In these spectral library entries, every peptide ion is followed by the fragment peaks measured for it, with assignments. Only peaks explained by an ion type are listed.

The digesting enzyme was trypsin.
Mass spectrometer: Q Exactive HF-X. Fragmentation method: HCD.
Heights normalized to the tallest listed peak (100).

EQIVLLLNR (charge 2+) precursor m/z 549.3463
102.057	17 [a1]
158.095	40 [y1-NH3]
175.121	41 [y1]
240.101	59 [b2-H2O]
258.112	61 [b2]
289.164	14 [y2]
353.186	100 [b3-H2O]
371.197	15 [b3]
402.252	38 [y3]
452.257	22 [b4-H2O]
515.337	53 [y4]
628.422	100 [y5]
727.492	91 [y6]
840.577	62 [y7]
Probability correct: 99%

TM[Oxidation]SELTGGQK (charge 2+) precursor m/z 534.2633
101.073	7 [Q immonium]
102.057	9 [E immonium]
129.104	58 [y1-H2O]
130.088	12 [y1-NH3]
147.115	20 [y1]
185.095	14 [b2-CH4SO]
249.093	32 [b2]
257.164	6 [y2-H2O]
258.151	6 [y2-NH3]
332.197	6 [y3]
389.220	17 [y4]
490.270	21 [y5]
525.260	16 [p-H2O++]
732.400	14 [y7]
801.415	8 [y8-H2O]
819.432	100 [y8]
902.467	5 [y9-CH4SO]
Probability correct: 99%